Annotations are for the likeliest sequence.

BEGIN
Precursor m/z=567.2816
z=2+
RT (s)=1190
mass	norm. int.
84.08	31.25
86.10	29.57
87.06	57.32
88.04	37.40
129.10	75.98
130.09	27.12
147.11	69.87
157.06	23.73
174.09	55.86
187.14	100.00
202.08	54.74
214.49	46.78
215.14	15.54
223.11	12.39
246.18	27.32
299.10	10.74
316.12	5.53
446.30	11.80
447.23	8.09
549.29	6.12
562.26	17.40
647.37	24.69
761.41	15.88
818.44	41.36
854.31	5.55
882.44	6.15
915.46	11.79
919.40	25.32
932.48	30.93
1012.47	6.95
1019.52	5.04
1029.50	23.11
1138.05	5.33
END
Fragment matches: 147.11 -> y1 +K | 246.18 -> y2 +V | 446.30 -> y4 +SI | 647.37 -> y6 +SN | 761.41 -> y7 +N | 818.44 -> y8 +G | 932.48 -> y9 +N | 1019.52 -> y10 +S | 202.08 -> b2 +NS | 316.12 -> b3 +N | 129.10 -> y1-H2O | 130.09 -> y1-NH3 | 915.46 -> y9-NH3 | 299.10 -> b3-NH3 | 87.06 -> a1 | 174.09 -> a2 | 84.08 -> imm. K-NH3 | 86.10 -> imm. L/I
First choice: NSNGNSNSIVK (confident)
Bonds covered: 8 of 10 | Protein match: Protein transport protein Sec61 subunit beta (PF3D7_0821800, C0H4W6) | Taxon: Plasmodium falciparum | Order not shown by the fragments: S6-N7, S8-I9

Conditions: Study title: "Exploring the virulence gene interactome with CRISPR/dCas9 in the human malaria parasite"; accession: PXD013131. Material from Plasmodium falciparum 3D7 was analysed. The study identifies proteins associated with var virulence gene regulatory elements in Plasmodium falciparum by targeting a tagged, catalytically inactive Cas9 to var promoters or introns, cross-linking, and immunoprecipitating chromatin for label-free proteomics. A non-targeted dCas9 strain served as background control, with replicate immunoprecipitations per strain. Sample conditions: strain: 3D7. Digestion: trypsin. Instrument: Q Exactive HF-X (fragmentation by HCD).